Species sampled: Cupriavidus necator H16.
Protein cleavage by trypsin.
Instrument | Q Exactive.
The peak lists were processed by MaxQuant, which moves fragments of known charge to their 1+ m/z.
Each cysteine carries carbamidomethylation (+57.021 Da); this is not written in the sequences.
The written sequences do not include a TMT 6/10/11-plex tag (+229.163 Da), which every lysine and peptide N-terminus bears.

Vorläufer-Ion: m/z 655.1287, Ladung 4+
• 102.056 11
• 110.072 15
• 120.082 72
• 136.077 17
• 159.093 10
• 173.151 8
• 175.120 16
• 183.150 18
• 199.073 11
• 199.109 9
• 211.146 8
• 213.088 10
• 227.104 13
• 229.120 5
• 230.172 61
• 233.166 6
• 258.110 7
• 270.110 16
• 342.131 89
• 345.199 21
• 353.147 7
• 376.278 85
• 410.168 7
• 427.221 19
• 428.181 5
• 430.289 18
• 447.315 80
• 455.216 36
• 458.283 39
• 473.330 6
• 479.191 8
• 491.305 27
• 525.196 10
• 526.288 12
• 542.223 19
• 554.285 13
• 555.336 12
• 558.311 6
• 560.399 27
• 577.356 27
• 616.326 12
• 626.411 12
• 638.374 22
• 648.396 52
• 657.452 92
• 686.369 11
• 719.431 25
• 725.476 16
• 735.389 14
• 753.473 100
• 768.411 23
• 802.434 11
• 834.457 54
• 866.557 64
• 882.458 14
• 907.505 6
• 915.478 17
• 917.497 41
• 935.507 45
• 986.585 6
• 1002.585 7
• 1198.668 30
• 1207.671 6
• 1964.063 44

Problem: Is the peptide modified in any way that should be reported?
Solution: No.

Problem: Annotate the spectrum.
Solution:
- b5, 753.47
- y4, 657.45
- int. PED, 342.13
- y1, 376.28
- y2, 447.32
- b6, 866.56
- whole tag, 230.17
- b2, 458.28
- int. LPED, 455.22
- y10, 1198.67
- y3, 560.40
- b1, 345.20
- int. PDGTGN, 542.22
- a2, 430.29
- a5, 725.48
- int. PDG, 270.11
- int. PEDLV, 554.29
- b3, 555.34
- imm E, 102.06
- y8, 986.59
- b9, 1207.67
- int. PDGTG, 428.18

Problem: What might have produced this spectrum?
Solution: DLPVVLPEDLVPDGTGNPLAK
Chance of being right: 99%

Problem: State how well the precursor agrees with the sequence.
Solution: Calc. m/z 655.1268, error +2.9 ppm.